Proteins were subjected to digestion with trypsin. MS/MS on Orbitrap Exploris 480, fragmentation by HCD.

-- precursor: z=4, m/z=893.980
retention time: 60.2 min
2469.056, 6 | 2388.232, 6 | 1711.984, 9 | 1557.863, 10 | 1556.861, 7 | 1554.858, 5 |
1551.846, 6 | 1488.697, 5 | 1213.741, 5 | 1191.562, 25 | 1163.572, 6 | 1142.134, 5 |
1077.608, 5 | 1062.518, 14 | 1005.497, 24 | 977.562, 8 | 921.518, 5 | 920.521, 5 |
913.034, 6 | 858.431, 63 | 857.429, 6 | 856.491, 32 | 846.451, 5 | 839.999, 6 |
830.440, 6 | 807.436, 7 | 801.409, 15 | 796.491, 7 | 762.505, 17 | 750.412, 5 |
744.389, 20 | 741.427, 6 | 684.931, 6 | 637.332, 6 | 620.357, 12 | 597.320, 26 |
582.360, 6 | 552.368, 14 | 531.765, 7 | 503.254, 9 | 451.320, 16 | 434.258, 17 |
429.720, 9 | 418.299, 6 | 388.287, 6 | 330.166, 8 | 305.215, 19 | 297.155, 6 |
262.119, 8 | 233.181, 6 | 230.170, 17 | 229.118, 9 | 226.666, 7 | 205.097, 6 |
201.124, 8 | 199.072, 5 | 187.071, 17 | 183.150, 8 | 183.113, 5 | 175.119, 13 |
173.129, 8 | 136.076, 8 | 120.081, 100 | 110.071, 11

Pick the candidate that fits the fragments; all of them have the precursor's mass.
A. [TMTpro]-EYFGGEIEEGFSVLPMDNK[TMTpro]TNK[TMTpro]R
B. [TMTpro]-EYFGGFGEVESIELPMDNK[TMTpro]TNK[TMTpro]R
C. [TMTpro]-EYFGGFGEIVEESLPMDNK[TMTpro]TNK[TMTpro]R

[TMTpro]-EYFGGFGEVESIELPMDNK[TMTpro]TNK[TMTpro]R, candidate B. Matched ions (b and y): 10 for A, 16 for B and 13 for C.

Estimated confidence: 0.99
Assignments: 175.119 is y1, 684.931 is y6^2+, 1711.984 is y9, 856.491 is y9^2+, 913.034 is y10^2+, 977.562 is y11^2+, 1077.608 is y13^2+, 1142.134 is y14^2+, 434.258 is b1, 597.320 is b2, 744.389 is b3, 801.409 is b4, 858.431 is b5, 1005.497 is b6, 1062.518 is b7, 1191.562 is b8, 1488.697 is b11-H2O, 830.440 is a5, 1163.572 is a8, 173.129 is int(SI-CO), 183.113 is int(SI-H2O), 187.071 is int(GE), 201.124 is int(SI), 205.097 is int(FG), 229.118 is int(EV), 262.119 is int(FGG), 330.166 is int(ESI), 120.081 is imm(F), 136.076 is imm(Y), 305.215 is cleaved tag